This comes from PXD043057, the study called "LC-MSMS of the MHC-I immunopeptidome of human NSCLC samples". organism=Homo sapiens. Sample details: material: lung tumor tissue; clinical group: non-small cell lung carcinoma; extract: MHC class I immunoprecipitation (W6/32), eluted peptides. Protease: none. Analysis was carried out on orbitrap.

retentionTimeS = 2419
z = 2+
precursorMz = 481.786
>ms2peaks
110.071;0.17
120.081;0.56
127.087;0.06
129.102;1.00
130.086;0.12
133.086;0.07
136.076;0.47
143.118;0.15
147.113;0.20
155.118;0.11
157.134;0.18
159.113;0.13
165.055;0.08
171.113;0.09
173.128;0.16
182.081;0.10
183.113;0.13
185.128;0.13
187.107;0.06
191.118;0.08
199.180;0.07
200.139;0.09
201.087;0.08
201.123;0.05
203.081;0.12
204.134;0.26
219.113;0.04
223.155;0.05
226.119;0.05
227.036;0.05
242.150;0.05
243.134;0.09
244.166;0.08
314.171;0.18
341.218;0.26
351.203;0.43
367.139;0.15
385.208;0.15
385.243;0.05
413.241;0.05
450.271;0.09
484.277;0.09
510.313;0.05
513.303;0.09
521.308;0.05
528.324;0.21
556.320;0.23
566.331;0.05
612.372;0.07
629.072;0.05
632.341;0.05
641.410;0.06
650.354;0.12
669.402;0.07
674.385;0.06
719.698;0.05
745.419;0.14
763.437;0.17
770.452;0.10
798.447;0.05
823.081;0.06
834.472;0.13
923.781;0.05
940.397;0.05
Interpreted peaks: 120.08 (imm(F)); 129.10 (y1-H2O+); 130.09 (y1-NH3+); 147.11 (y1+); 183.11 (b2-NH3+); 187.11 (y2-NH3+); 200.14 (b2+); 204.13 (y2+); 314.17 (int(ALE)); 351.20 (y3+); 385.21 (int(ALEA)); 413.24 (int(LEAV)); 450.27 (y4+); 513.30 (b5+); 521.31 (y5+); 612.37 (b6+); 632.34 (y6-H2O+); 650.35 (y6+); 745.42 (y7-H2O+); 763.44 (y7+); 798.45 (b8-H2O+); 834.47 (y8+)
Call: KALEAVFGK, 0.99
Modified residues: none
Chemical formula: C45H75N11O12
Calculated monoisotopic mass: 961.5597 Da
Backbone bonds with an ion: 8 of 8
Protein: RNA-binding motif protein, X chromosome (RBMX, P38159)
Taxon: Homo sapiens